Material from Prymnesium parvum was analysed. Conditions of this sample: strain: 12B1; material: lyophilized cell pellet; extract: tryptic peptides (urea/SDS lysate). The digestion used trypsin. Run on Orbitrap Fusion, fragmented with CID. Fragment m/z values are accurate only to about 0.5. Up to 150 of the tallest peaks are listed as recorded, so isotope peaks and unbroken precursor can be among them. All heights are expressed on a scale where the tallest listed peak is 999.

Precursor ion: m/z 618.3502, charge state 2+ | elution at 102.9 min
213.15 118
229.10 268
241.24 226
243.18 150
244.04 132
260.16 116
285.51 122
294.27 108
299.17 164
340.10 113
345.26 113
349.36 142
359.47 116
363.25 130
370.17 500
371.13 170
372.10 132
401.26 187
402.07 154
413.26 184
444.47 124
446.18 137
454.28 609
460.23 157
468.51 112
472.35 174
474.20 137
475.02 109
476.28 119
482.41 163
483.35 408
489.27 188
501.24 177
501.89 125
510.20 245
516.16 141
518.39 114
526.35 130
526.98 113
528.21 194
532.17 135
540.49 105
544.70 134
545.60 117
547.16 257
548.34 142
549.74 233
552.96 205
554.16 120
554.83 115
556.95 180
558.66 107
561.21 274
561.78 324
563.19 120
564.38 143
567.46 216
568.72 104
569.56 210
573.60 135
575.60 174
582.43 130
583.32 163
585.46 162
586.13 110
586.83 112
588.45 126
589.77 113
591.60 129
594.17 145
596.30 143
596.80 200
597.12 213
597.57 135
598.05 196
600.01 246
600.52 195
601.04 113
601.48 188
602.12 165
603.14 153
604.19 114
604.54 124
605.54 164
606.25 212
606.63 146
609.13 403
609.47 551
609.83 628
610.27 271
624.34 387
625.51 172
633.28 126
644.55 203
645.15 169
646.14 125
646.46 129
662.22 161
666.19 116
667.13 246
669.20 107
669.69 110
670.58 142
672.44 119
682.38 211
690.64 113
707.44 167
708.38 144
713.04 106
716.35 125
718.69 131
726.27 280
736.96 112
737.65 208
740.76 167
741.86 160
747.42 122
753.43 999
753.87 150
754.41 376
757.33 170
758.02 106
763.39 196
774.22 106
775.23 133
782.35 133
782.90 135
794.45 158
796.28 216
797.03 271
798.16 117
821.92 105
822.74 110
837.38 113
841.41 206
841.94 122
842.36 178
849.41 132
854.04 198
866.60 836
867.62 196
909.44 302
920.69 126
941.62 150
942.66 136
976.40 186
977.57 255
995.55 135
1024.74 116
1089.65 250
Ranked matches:
* [+27.9949]-VLEIEGLGHLK, probability 0.85
Modifications: formylation on the N-terminus
Calculated mass: 1234.6921 Da
Precursor error: -5.1 ppm
Share of listed intensity explained: 21%
From protein: Aconitate hydratase B (AB1Y20_016560, A0AB34IB11)
Position in protein: 603-613
Protein's organism: Prymnesium parvum
Measured neutral mass: 1234.686 Da
Marked peaks: {"213.15": "a2", "241.24": "b2", "260.16": "y2", "370.17": "b3", "371.13": "b3 iso1", "454.28": "y4", "483.35": "b4", "567.46": "y5", "609.47": "p-H2O²⁺", "624.34": "y6", "625.51": "y6 iso1", "753.43": "y7", "866.60": "y8", "867.62": "y8 iso1", "995.55": "y9", "1089.65": "b10"}